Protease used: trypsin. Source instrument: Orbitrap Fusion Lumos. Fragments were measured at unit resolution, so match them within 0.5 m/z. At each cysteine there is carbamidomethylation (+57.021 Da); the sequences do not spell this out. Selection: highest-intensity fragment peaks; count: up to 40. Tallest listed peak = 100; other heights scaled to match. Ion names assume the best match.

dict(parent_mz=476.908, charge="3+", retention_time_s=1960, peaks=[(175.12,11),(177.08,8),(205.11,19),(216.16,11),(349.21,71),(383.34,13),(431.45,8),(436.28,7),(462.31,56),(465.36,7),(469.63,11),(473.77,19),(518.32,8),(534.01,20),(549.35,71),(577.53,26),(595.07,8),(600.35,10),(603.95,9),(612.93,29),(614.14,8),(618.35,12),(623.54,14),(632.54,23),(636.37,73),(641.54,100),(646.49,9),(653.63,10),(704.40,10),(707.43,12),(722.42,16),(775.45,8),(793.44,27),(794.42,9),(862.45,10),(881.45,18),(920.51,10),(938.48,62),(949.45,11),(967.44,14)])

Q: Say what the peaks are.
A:
175.12 → y1
177.08 → a2
205.11 → b2
349.21 → y3
462.31 → y4
469.63 → y10++
534.01 → y11++
549.35 → y5
577.53 → y12++
603.95 → y13-H2O++
612.93 → y13++
618.35 → y6-H2O or b7-NH3
632.54 → y14-H2O++
636.37 → y6
641.54 → y14++
704.40 → b8-H2O
707.43 → y7
722.42 → b8
775.45 → b9-H2O
793.44 → b9
862.45 → b10-H2O
881.45 → y9
920.51 → y10-H2O
938.48 → y10
949.45 → b11-H2O
967.44 → b11

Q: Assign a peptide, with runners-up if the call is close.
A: FGASKGSSASSISSR 0.99

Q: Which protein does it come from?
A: Desmin (DES, A0A6J0THG0), residues 32 to 46.

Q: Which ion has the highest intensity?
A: m/z 641.54 is labelled y14++, which refers to the last 14 residues (GASKGSSASSISSR), charge 2+.